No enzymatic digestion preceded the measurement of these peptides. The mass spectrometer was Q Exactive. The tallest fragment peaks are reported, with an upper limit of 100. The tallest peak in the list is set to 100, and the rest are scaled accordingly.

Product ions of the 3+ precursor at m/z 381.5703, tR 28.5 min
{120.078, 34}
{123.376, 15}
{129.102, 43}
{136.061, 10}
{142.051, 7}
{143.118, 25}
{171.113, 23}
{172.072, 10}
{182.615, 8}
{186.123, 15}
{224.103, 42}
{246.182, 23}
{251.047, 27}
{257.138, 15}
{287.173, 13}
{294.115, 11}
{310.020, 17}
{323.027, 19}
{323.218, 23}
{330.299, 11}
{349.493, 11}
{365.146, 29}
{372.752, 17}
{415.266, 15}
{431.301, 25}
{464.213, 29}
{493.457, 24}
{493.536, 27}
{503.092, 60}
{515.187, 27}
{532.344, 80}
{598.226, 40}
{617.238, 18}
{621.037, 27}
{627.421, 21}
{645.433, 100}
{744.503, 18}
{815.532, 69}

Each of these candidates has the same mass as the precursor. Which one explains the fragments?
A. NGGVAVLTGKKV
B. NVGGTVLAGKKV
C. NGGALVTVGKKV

NGGVAVLTGKKV (A).

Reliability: confident
What each peak is: 645.433: y6, 532.344: y5, 815.532: y8, 431.301: y4, 246.182: y2, 323.218: y6(2+), 627.421: y6-18, 744.503: y7, 372.752: y7(2+), 415.266: int(TGKK), 287.173: int(TGK), 172.072: b2